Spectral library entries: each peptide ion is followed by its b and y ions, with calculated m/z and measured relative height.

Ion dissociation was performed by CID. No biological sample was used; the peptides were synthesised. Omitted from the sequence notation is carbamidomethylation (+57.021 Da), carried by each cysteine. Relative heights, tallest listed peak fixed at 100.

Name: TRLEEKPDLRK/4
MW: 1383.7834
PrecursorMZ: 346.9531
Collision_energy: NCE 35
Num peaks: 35
147.113 4 y1
152.111 1 y2²⁺
177.780 1 y4³⁺
186.124 1 b3²⁺
208.653 78 y3²⁺
250.645 1 b4²⁺
252.829 5 y6³⁺
253.145 5 b6³⁺
258.156 2 b2
266.166 1 y4²⁺
285.496 1 b7³⁺
295.843 5 y7³⁺
303.214 3 y2
314.692 2 y5²⁺
315.166 2 b5²⁺
361.533 1 b9³⁺
371.240 1 b3
376.552 1 y9³⁺
378.740 1 y6²⁺
379.214 1 b6²⁺
413.567 5 b10³⁺
427.740 1 b7²⁺
428.586 2 y10³⁺
443.261 2 y7²⁺
485.254 100 b8²⁺
500.283 5 b4
507.783 1 y8²⁺
531.325 1 y4
541.796 1 b9²⁺
564.325 1 y9²⁺
628.378 1 y5
629.325 2 b5
756.473 1 y6
757.420 1 b6
854.473 1 b7

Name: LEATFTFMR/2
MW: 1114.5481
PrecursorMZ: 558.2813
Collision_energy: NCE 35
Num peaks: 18
175.119 5 y1
243.134 44 b2
306.159 7 y2
314.171 12 b3
351.176 1 y5²⁺
401.699 1 y6²⁺
415.219 12 b4
437.218 4 y7²⁺
453.228 12 y3
554.276 8 y4
562.287 1 b5
663.335 7 b6
701.344 31 y5
802.392 28 y6
810.403 2 b7
873.429 100 y7
941.444 4 b8
1002.471 5 y8

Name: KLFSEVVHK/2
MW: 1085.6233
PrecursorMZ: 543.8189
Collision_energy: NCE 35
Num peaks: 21
242.186 12 b2
284.172 13 y2
303.168 1 b5²⁺
306.179 1 y5²⁺
349.695 1 y6²⁺
383.240 8 y3
389.255 9 b3
402.237 1 b7²⁺
423.229 4 y7²⁺
470.766 26 b8²⁺
476.287 3 b4
479.771 61 y8²⁺
482.309 14 y4
605.329 7 b5
611.351 7 y5
698.383 31 y6
704.398 10 b6
803.466 40 b7
845.452 100 y7
940.525 56 b8
958.536 81 y8

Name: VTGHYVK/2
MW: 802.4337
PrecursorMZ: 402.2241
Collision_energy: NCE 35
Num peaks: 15
147.113 22 y1
198.106 2 b4²⁺
201.123 100 b2
246.181 10 y2
258.145 11 b3
302.166 8 y5²⁺
329.171 24 b6²⁺
352.690 69 y6²⁺
395.204 52 b4
409.245 2 y3
546.303 7 y4
558.267 85 b5
603.325 84 y5
657.336 29 b6
704.373 9 y6

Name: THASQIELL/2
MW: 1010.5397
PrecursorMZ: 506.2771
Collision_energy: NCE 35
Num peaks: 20
199.095 1 b4²⁺
239.114 1 b2
245.186 14 y2
263.124 1 b5²⁺
310.151 1 b3
319.666 1 b6²⁺
374.229 5 y3
384.188 10 b7²⁺
397.183 1 b4
440.730 100 b8²⁺
455.753 1 y8²⁺
487.313 2 y4
525.242 3 b5
615.371 1 y5
638.326 11 b6
702.403 1 y6
767.368 42 b7
773.440 1 y7
880.452 21 b8
910.499 1 y8